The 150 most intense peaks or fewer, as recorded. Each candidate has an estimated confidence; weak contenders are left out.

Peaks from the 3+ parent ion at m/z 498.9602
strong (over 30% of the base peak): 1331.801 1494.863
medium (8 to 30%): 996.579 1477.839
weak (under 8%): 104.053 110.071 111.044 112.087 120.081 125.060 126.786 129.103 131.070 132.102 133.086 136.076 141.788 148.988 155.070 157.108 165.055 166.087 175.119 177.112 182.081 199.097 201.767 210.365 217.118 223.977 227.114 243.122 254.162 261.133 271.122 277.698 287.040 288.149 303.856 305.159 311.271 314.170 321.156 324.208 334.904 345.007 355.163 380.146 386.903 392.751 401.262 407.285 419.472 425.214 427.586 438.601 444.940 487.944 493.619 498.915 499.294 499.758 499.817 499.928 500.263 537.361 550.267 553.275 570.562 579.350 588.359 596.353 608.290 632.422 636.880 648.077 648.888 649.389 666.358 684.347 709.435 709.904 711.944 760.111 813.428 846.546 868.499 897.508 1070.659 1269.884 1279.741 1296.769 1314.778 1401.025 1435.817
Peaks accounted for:
y1 182.081
y3 425.214
y4 553.275
y5 666.358
y6 813.428
b2 2+ 157.108
b4 2+ 277.698
b8 1070.659
b9 2+ 579.350
y2-NH3 321.156
b4-NH3 537.361
b10-NH3 1296.769
b10-NH3 2+ 648.888
parent 1494.863
imm. R-NH3 112.087
imm. F 120.081
imm. Y 136.076
Potential peptides:
1. RRIKQFLQSRY	60%
Neutral mass: 1493.859 Da

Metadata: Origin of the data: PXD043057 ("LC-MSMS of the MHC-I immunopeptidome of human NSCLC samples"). Sample species: Homo sapiens. The sample: material: lung tumor tissue; clinical group: non-small cell lung carcinoma; extract: MHC class I immunoprecipitation (W6/32), eluted peptides. No digest: the peptides were measured without adding a protease. Acquired on orbitrap.